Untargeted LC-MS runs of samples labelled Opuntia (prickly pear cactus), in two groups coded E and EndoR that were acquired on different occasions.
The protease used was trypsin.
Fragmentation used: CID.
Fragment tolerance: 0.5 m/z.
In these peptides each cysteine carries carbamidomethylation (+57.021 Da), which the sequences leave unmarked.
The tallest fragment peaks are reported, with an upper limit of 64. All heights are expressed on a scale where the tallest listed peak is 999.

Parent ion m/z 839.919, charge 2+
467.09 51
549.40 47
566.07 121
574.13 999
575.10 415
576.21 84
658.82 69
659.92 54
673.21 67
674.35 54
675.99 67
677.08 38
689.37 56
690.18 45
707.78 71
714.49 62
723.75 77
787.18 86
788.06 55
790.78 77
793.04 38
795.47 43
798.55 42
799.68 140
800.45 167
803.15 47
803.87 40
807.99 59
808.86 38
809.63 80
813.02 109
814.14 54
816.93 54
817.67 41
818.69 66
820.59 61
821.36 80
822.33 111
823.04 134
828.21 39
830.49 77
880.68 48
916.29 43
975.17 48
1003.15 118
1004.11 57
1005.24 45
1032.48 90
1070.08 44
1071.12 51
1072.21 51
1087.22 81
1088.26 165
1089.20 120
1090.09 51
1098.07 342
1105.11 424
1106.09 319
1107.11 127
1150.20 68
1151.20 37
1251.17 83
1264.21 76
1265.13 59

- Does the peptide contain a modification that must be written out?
  No, none to report.

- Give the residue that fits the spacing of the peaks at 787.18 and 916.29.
  Gap of 129.11 observed, consistent with residue mass 129.04 for glutamate (E).

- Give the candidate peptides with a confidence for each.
  DSVLNFSENVPGTTAK (firm)

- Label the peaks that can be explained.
  574.13  y6
575.10  y6 13C
673.21  y7
675.99  b6
677.08  b6 13C
787.18  y8
788.06  y8 13C
916.29  y9
1003.15  y10
1004.11  y10 13C
1087.22  b10-H2O
1088.26  b10-NH3
1089.20  b10-NH3 13C
1105.11  b10
1106.09  b10 13C
1150.20  y11
1151.20  y11 13C

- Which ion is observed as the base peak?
  Identity of m/z 574.13: y6 - the last 6 residues (PGTTAK), charge 1+.

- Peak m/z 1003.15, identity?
  Identity of m/z 1003.15: y10 - the last 10 residues (SENVPGTTAK), charge 1+.

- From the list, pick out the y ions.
  y6, y7, y8, y9, y10 and y11.